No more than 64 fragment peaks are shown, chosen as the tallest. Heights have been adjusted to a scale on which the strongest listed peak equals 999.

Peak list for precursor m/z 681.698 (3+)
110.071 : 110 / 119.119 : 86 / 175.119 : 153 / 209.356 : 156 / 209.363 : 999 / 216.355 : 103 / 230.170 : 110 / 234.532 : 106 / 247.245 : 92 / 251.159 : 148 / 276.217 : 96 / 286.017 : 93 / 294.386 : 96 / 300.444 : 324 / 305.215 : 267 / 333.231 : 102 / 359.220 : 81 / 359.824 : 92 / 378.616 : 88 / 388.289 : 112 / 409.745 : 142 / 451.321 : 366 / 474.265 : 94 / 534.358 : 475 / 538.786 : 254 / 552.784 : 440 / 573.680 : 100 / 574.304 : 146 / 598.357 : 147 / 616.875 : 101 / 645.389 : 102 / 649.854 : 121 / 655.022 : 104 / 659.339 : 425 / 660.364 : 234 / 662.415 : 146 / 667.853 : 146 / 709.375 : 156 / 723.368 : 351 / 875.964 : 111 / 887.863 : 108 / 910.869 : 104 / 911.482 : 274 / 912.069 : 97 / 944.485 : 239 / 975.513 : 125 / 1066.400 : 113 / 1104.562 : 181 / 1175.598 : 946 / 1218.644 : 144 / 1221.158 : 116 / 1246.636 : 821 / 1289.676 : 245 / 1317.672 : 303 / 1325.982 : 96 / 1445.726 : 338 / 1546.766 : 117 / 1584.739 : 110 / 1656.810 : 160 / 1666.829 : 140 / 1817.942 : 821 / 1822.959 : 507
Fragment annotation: 451.321 y1 +K[+304.2071]; 598.357 y2 +M[+15.9949]; 359.220 b3++ +[+304.2071]-RQQ; 975.513 b5 +EE; 1104.562 b6 +E; 552.784 b6++; 1175.598 b7 +A; 1246.636 b8 +A; 1317.672 b9 +A; 659.339 b9++; 1445.726 b10 +Q; 723.368 b10++; 534.358 y2-CH4SO; 662.415 y3-CH4SO; 1218.644 a8; 1289.676 a9; 660.364 parent-CH4SO+++; 305.215 intact tag
Ranked matches: {"[+304.2071]-RQQEEEAAAQM[+15.9949]K[+304.2071]": "99%"}
Calculated monoisotopic mass: 2042.0712 Da | Share of listed intensity explained: 44% | Cleavages seen: 8 of 11 | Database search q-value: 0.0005 | Stretches of unproven order: R1-Q3

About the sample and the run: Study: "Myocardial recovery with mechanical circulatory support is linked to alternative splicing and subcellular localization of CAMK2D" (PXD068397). Material from Homo sapiens was analysed. Protease: trypsin. Acquired on Q Exactive HF-X. Note that fragments of known charge are reported as if singly charged.